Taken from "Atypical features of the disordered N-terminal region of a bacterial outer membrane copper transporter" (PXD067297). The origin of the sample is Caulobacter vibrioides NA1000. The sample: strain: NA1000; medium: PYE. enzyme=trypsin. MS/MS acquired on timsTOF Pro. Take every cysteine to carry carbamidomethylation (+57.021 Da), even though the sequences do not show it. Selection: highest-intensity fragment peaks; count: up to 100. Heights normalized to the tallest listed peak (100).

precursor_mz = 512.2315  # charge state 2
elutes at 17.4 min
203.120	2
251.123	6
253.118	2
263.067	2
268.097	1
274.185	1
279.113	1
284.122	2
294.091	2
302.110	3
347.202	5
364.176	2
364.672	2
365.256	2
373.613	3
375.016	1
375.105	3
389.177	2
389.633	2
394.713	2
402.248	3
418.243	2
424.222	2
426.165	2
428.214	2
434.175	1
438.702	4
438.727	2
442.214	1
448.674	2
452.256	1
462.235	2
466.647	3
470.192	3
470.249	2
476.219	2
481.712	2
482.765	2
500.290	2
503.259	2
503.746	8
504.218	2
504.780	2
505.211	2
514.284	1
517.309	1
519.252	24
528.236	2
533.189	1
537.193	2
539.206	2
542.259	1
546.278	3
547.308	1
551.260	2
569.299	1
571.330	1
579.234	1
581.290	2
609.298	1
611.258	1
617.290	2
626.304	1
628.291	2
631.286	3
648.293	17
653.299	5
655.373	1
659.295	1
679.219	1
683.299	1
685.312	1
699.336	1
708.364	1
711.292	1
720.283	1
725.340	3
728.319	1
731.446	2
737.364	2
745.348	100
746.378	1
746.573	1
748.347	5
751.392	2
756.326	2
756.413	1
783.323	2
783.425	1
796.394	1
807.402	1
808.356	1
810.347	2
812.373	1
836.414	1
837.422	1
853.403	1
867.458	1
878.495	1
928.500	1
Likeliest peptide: FMPEGDATR, probability 99%
Chemical formula: C43H66N12O15S | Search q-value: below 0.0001
Annotated peaks:
* 745.348 = y7
* 519.252 = y5
* 648.293 = y6
* 251.123 = a2
* 347.202 = y3
* 438.702 = y8++
* 284.122 = internal PEG
* 364.176 = y7-H2O++
* 462.235 = y4
* 505.211 = b4
* 728.319 = y7-NH3
* 279.113 = b2